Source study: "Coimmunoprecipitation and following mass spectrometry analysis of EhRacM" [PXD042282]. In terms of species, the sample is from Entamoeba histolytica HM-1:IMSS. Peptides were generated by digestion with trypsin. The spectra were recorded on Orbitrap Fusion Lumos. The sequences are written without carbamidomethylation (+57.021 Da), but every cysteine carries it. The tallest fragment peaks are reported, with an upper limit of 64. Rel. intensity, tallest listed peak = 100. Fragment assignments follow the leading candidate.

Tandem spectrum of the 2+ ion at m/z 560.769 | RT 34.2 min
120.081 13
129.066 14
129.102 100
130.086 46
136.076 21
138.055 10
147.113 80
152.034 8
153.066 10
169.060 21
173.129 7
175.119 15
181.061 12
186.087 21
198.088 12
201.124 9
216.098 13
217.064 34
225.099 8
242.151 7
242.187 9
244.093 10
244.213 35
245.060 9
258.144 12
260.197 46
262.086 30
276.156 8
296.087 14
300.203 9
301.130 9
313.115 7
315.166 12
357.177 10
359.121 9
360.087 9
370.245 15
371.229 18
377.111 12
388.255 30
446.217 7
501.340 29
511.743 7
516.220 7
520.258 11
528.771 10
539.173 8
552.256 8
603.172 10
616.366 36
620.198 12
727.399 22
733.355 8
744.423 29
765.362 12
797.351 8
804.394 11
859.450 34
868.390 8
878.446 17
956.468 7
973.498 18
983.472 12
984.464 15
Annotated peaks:
147.113,y1 +K
260.197,y2 +L
388.255,y3 +Q
501.340,y4 +I
616.366,y5 +D
744.423,y6 +Q
859.450,y7 +D
973.498,y8 +N
262.086,b2 +M[+15.9949]N
377.111,b3 +D
620.198,b5 +QD
129.102,y1-H2O
130.086,y1-NH3
242.187,y2-H2O
370.245,y3-H2O
371.229,y3-NH3
727.399,y6-NH3
956.468,y8-NH3
198.088,b2-CH4SO
245.060,b2-NH3
313.115,b3-CH4SO
360.087,b3-NH3
603.172,b5-NH3
528.771,precursor-CH4SO^2
552.256,precursor-NH3^2
216.098,int(DQ-CO)
242.151,int(IQ)
244.093,int(DQ)
357.177,int(QDI)
359.121,int(DQD)
Candidates:
  M[+15.9949]NDQDIQLK, very strong, 99%
PTMs: oxidation on M1
Monoisotopic mass: 1119.5230 Da
Explained intensity: 61%
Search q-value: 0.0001
Source protein: Phosphoinositide phosphatase, putative (EHI_141860, C4LW32)
Residues: 319-327
Precursor neutral mass: 1119.523 Da